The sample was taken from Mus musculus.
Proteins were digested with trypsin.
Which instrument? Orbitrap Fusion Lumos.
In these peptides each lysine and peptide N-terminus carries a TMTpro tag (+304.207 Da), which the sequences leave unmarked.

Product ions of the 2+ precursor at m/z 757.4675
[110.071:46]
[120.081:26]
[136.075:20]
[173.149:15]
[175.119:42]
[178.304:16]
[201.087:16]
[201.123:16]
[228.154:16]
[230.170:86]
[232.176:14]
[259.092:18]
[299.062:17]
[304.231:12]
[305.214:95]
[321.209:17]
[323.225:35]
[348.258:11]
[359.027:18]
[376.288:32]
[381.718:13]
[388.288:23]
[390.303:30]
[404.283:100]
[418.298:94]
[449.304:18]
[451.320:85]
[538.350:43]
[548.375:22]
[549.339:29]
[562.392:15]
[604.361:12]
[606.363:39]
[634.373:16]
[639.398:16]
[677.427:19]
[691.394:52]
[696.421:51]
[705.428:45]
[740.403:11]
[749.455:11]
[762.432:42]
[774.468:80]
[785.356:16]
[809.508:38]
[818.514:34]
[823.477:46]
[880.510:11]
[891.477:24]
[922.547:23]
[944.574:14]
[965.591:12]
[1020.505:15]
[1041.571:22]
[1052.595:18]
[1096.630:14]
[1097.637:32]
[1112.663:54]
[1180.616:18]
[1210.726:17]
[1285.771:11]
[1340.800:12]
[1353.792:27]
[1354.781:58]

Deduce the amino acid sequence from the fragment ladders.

From precursor m/z 757.4675 and charge 2+, the neutral mass comes to 1512.920 Da.

Take water plus a proton (19.018) as the start and read the y series from the C-terminus:
y1 451.320: +432.302 = K(+304.21)
y2 538.350: +87.030 = S
y3 639.398: +101.048 = T
y4 696.421: +57.023 = G
y5 809.508: +113.087 = L/I
y(n) 965.591: +156.083 = perhaps R, or G + V (order unknown)
y(n) 1096.630: +131.039 = M
Spacing between the final y ion and MH+: 417.30 = L/I with the terminal +304.21

b ions, from the N-terminus, starting at a proton (1.007):
b1 418.298: +417.291 = L/I with the terminal +304.21
b2 549.339: +131.041 = M
b3 606.363: +57.024 = G
b4 705.428: +99.065 = V
b5 818.514: +113.086 = L/I

The matched sequence, LMGVLGTSK, has a theoretical mass of 1512.919 Da. Telling L from I takes more than these masses.

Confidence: 99%
Peak labels: cleaved tag = 305.214 | b1 = 418.298 | y1 = 451.320 | y4 = 696.421 | b4 = 705.428 | y2 = 538.350 | b3 = 606.363 | y5 = 809.508 | b5 = 818.514 | a1 = 390.303 | b2 = 549.339 | y3 = 639.398 | y8 = 1096.630 | y7 = 965.591